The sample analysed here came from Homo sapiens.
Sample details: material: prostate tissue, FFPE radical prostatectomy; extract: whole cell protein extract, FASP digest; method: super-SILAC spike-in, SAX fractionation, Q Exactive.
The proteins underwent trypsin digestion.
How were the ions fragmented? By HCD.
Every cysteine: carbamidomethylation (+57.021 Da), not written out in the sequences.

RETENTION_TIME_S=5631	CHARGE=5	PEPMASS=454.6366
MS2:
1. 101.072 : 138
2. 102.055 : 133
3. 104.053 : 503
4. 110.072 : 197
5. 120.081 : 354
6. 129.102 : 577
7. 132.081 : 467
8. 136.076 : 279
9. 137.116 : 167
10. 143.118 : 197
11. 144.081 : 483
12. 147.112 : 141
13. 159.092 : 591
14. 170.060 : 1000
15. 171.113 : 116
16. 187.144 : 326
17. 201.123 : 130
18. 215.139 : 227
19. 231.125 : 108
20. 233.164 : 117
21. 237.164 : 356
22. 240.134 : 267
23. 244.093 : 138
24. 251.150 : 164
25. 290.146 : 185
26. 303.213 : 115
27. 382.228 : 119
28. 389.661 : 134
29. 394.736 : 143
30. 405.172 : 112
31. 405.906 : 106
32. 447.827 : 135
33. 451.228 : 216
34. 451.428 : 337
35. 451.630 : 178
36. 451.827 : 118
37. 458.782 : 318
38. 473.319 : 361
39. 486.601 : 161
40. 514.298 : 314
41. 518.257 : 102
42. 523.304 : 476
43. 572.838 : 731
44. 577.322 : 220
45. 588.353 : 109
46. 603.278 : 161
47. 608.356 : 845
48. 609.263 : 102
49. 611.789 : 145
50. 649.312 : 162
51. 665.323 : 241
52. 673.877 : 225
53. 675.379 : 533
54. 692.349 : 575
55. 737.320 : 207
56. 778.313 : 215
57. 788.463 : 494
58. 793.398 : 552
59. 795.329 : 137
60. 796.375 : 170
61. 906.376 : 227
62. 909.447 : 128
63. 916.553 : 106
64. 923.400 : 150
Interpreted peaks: 101.072 [immonium Q]; 102.055 [immonium E]; 104.053 [immonium M]; 110.072 [immonium H]; 129.102 [y1-H2O]; 143.118 [int(AV-CO)]; 147.112 [y1]; 159.092 [immonium W]; 171.113 [int(AV)]; 201.123 [int(LS)]; 237.164 [y4²⁺]; 244.093 [int(NE)]; 251.150 [int(LH)]; 303.213 [y2]; 382.228 [y10³⁺]; 389.661 [b6-NH3²⁺]; 394.736 [y7²⁺]; 405.906 [y11³⁺]; 451.228 [p-NH3⁵⁺]; 451.428 [p-NH3⁵⁺ isotope]; 451.630 [p-NH3⁵⁺ 2nd isotope]; 451.827 [p-NH3⁵⁺ 3rd isotope]; 458.782 [y8²⁺]; 473.319 [y4]; 514.298 [y9-H2O²⁺]; 523.304 [y9²⁺]; 572.838 [y10²⁺]; 608.356 [y11²⁺]; 673.877 [y12²⁺]; 675.379 [y6]; 778.313 [b6-NH3]; 788.463 [y7]; 906.376 [b7-NH3]; 916.553 [y8]; 923.400 [b7]
Suggested sequence: WLHNEDQMAVEKLSDGIRK
Probability: 99%
Formula: C98H157N29O31S
Monoisotopic mass: 2268.1321 Da
Precursor mass error: +6.4 ppm
Backbone bonds with an ion: 10 of 18
Organism: Homo sapiens
Neutral mass: 2268.147 Da
Order taken from the database: W1-Q7, S14-D15, G16-I17